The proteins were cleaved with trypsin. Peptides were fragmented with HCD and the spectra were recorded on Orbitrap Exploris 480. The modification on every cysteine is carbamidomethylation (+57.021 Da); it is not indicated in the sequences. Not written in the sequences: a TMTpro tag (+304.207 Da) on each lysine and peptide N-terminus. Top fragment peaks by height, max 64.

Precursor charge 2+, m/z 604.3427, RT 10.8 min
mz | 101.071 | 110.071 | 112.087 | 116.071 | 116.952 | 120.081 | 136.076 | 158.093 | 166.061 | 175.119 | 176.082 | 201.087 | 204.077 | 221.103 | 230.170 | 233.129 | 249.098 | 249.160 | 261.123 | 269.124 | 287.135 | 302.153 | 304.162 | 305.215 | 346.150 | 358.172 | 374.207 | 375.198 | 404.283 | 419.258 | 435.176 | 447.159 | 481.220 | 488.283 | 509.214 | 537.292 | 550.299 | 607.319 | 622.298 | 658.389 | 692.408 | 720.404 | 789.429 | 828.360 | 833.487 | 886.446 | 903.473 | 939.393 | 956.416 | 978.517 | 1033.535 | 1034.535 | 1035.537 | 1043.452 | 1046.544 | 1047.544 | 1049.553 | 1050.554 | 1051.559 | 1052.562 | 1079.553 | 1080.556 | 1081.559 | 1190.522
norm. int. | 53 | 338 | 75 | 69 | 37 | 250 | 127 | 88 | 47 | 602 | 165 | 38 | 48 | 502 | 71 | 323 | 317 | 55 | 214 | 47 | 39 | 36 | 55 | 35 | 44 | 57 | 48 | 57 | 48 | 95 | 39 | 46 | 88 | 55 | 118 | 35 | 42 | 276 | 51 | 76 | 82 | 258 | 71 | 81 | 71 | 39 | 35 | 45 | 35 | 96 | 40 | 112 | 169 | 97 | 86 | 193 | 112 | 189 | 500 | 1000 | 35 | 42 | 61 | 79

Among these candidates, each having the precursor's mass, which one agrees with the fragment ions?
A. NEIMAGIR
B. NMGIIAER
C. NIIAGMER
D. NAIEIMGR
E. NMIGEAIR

Pick B, NMGIIAER. For the b and y ions, the match counts are 3 for A, 11 for B, 4 for C, 3 for D and 7 for E.

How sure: 0.99
What each peak is: Imm-R-NH3 at 112.087, y1-NH3+ at 158.093, y1+ at 175.119, y2-NH3+ at 287.135, internal MGI at 302.153, y2+ at 304.162, whole tag at 305.215, y3-NH3+ at 358.172, y3+ at 375.198, b1+ at 419.258, y4+ at 488.283, b2+ at 550.299, b3+ at 607.319, y6+ at 658.389, a4+ at 692.408, b4+ at 720.404, y7+ at 789.429, b5+ at 833.487